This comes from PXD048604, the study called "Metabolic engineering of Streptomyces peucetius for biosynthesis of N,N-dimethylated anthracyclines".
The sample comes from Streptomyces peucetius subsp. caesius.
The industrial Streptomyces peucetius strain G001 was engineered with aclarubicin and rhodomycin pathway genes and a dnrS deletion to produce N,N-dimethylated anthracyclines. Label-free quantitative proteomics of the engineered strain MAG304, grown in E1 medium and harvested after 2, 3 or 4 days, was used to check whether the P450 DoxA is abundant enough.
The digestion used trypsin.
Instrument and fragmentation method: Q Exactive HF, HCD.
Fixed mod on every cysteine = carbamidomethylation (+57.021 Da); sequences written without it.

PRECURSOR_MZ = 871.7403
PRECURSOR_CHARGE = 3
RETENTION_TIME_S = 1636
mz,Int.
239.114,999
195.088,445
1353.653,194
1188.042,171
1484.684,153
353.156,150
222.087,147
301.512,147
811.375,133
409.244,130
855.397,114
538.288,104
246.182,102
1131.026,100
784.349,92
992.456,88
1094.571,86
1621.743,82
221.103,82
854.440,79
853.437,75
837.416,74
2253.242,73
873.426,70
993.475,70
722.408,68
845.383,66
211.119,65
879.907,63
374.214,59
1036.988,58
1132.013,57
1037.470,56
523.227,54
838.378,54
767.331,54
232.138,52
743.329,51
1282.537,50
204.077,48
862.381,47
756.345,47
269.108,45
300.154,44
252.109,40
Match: THNSTSGVAHHMSGDEKDAIEYVK, 99%
Modifications: none; Formula: C109H169N33O40S; Theoretical neutral mass: 2612.1925 Da; Intensity explained: 67%; Cleavages seen: 14 of 23; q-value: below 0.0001
Ion assignments:
239.114  b2
1353.653  y12
1188.042  y22^2
1484.684  y13
353.156  b3
811.375  y14^2
409.244  y3
855.397  b9
538.288  y4
246.182  y2
1131.026  y21^2
784.349  b8
992.456  b10
1094.571  y9
1621.743  y14
221.103  b2-H2O
993.475  y18^2
722.408  y6
211.119  a2
879.907  y15^2
1036.988  y19^2
523.227  b5-H2O
838.378  b9-NH3
767.331  b8-NH3
269.108  internal-HM
300.154  internal-DAI
252.109  internal-HN